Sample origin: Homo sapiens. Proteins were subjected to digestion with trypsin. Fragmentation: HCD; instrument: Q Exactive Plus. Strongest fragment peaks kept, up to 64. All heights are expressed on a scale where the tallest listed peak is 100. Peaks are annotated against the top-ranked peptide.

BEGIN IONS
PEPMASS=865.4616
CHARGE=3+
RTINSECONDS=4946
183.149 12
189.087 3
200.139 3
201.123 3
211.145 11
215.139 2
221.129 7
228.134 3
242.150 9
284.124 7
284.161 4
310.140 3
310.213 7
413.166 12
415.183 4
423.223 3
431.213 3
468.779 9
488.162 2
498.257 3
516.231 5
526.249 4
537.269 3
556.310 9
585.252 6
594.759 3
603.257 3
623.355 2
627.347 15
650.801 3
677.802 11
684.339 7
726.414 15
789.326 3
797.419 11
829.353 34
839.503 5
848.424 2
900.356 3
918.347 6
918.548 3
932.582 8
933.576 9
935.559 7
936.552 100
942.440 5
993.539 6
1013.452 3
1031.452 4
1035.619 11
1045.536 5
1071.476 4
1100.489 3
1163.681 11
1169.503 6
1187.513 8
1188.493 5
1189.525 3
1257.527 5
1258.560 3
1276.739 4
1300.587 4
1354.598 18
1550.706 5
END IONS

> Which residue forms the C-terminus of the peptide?
R, that is, arginine.

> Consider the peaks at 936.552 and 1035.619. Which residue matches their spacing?
Observed difference: 99.067. Matching residue: valine (V). Residue mass: 99.068.

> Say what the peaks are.
183.149,int(PL-CO)
189.087,b(2)
200.139,int(QV-CO)
201.123,int(SI)
211.145,int(PL)
228.134,int(QV)
242.150,int(LQ)
284.161,b(3)-H2O
310.213,int(VPL)
431.213,b(4)
468.779,y(9)(2+)
488.162,int(EDQD)
556.310,y(5)
627.347,y(6)
726.414,y(7)
789.326,b(7)
839.503,y(8)
900.356,b(8)-H2O
918.548,y(9)-H2O
936.552,y(9)
1013.452,b(9)-H2O
1031.452,b(9)
1035.619,y(10)
1100.489,b(10)-H2O
1163.681,y(11)
1187.513,b(11)-H2O
1188.493,b(11)-NH3
1300.587,b(12)-H2O

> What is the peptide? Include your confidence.
TSIEDQDELSSLLQVPLVAGTVNR(+10)
ID confidence: secure

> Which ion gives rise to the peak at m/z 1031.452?
m/z 1031.452: b(9), the first 9 residues (TSIEDQDEL), charge 1+.

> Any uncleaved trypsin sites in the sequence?
None.